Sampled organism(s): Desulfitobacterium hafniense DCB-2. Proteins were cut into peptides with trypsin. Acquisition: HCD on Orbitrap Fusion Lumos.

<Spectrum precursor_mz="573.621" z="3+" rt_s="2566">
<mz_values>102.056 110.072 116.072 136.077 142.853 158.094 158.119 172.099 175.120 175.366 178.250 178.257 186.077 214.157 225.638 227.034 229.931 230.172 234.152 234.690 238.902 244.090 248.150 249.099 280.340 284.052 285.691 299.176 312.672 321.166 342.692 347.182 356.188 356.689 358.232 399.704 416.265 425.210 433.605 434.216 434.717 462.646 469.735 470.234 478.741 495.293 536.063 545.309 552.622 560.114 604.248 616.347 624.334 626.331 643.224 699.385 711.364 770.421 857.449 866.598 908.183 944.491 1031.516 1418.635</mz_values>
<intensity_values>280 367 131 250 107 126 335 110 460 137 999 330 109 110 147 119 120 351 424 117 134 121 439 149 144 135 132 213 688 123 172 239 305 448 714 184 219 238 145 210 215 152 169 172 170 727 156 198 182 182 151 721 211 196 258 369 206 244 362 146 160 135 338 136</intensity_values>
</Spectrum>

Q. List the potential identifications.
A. [+229.1629]-QHESSSAM[+15.9949]AEQLR - 99%

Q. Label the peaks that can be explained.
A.
175.120: y_1
416.265: y_3
545.309: y_4
616.347: y_5
358.232: b_1
495.293: b_2
248.150: b_2 2+
624.334: b_3
312.672: b_3 2+
711.364: b_4
356.188: b_4 2+
399.704: b_5 2+
478.741: b_7 2+
158.094: y_1-NH3
699.385: y_6-CH4SO
770.421: y_7-CH4SO
857.449: y_8-CH4SO
944.491: y_9-CH4SO
1031.516: y_10-CH4SO
347.182: b_4-H2O 2+
434.216: b_6-H2O 2+
469.735: b_7-H2O 2+
102.056: Imm-E
110.072: Imm-H
230.172: cleaved tag
434.717: b_6-H2O 2+ isotope
470.234: b_7-H2O 2+ isotope

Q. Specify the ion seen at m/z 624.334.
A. You are looking at b_3 at m/z 624.334, which corresponds to the first 3 residues (QHE), charge 1+.

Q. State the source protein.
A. Phage shock protein A, PspA (Dhaf_3317, B8G2I5), residues 107 to 119.